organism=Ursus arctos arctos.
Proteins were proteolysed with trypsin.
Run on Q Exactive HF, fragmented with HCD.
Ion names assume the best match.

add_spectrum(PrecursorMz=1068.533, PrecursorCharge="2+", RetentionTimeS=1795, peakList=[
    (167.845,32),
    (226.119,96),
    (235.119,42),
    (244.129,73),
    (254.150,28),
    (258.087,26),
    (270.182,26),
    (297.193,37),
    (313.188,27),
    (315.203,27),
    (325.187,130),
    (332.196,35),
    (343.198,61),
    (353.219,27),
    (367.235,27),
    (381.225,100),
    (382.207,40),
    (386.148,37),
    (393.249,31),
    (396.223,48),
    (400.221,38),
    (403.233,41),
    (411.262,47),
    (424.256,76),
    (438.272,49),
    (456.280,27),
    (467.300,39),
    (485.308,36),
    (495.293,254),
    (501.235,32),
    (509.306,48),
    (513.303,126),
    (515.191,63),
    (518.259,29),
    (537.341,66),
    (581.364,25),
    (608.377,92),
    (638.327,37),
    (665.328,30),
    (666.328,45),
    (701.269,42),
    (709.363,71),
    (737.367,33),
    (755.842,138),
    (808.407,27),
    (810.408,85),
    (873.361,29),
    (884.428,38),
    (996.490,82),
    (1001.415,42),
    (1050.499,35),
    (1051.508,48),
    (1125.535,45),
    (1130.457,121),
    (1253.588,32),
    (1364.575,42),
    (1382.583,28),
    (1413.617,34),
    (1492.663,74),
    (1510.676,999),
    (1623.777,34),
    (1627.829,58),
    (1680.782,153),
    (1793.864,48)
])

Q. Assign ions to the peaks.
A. 226.12 -> b3-H2O+, 235.12 -> internal PH, 244.13 -> b3+, 270.18 -> internal VLG, 315.20 -> a4+, 325.19 -> b4-H2O+, 343.20 -> b4+, 381.23 -> y3+, 386.15 -> internal PC[Carbamidomethyl]Q, 438.27 -> b5-H2O+, 456.28 -> b5+, 485.31 -> a6+, 495.29 -> b6-H2O+, 513.30 -> b6+, 515.19 -> internal PC[Carbamidomethyl]QE, 608.38 -> b7-H2O+, 638.33 -> y5+, 701.27 -> internal PC[Carbamidomethyl]QEW, 709.36 -> y6+, 755.84 -> y12++, 810.41 -> y7+, 996.49 -> y8+, 1125.54 -> y9+, 1253.59 -> y10+, 1413.62 -> y11+, 1492.66 -> y12-H2O+, 1510.68 -> y12+, 1680.78 -> y14+, 1793.86 -> y15+

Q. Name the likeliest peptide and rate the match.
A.
1. AATVLGIPC[Carbamidomethyl]QEWTAQEPHK | 0.99

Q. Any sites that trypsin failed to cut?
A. None present.

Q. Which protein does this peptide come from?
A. Plasminogen (PLG, A0A452QNT0, Ursus americanus), residues 496 to 514; it is shared, with other genes numbering 1.

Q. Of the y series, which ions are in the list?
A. y3, y5, y6, y7, y8, y9, y10, y11, y12, y14 and y15.